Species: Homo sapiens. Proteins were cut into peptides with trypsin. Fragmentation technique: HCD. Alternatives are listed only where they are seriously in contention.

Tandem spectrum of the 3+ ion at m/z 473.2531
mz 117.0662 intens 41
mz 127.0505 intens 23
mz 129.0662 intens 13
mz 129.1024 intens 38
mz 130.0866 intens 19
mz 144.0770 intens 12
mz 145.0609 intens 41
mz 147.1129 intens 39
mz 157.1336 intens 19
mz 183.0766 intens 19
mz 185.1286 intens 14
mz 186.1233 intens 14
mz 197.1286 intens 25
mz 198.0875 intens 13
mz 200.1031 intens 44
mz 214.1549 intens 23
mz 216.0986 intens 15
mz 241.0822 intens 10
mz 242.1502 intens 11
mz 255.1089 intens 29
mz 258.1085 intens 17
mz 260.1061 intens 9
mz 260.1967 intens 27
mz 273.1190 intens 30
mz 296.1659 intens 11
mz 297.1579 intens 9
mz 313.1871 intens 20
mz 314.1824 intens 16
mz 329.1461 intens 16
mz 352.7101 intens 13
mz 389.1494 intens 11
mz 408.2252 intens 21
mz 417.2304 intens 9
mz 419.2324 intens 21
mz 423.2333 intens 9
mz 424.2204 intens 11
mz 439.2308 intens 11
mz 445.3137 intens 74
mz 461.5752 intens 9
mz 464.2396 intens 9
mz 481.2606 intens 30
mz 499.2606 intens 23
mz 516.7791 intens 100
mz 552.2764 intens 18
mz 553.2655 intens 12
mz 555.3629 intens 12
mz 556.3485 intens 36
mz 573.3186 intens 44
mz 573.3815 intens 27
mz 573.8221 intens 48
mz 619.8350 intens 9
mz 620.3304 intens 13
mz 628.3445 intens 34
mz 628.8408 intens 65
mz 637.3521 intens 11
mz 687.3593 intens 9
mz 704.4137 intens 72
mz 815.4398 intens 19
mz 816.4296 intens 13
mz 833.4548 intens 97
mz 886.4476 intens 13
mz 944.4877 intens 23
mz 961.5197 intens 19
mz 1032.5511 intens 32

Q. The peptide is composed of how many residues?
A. It contains 13 residues.

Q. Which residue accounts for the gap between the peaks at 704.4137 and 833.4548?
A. For a gap of 129.0411, the match is glutamate (E), with residue mass 129.0426.

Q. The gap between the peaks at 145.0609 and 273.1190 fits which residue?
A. A residue mass of 128.0586, that of glutamine (Q), matches the observed gap of 128.0581.

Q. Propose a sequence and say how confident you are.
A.
  GSQLAQEMQGKIK - 0.99

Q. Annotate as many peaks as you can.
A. y9++ at 516.7791, y7 at 833.4548, y4 at 445.3137, y6 at 704.4137, y11-NH3++ at 628.8408, y10++ isotope at 573.8221, y10++ at 573.3186, internal AQ at 200.1031, a2 at 117.0662, b2 at 145.0609, y1 at 147.1129, y1-H2O at 129.1024, y5-NH3 at 556.3485, y11-H2O++ at 628.3445, y9 at 1032.5511, y8++ at 481.2606, b3 at 273.1190, b3-H2O at 255.1089, y2 at 260.1967, internal QL-CO at 214.1549, b2-H2O at 127.0505, y8-NH3 at 944.4877, y7-H2O++ at 408.2252, internal QLA at 313.1871, y1-NH3 at 130.0866, y8 at 961.5197, internal LA-CO at 157.1336, y7-H2O at 815.4398, internal QE at 258.1085, internal QGK at 314.1824, internal AQE at 329.1461, internal SQ at 216.0986, internal LA at 185.1286, internal GK at 186.1233, y6++ at 352.7101, y7-NH3 at 816.4296, internal SQ-H2O at 198.0875, internal QEM at 389.1494, internal QL at 242.1502, y11++ at 637.3521, b5-H2O at 439.2308, internal MQ at 260.1061, y7++ at 417.2304

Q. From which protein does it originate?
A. Fanconi anemia core complex-associated protein 24 (FAAP24, Q9BTP7), residues 27 to 39.

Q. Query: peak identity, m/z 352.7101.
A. m/z: 352.7101 | Ion: y6++ | Description: the last 6 residues (MQGKIK), charge 2+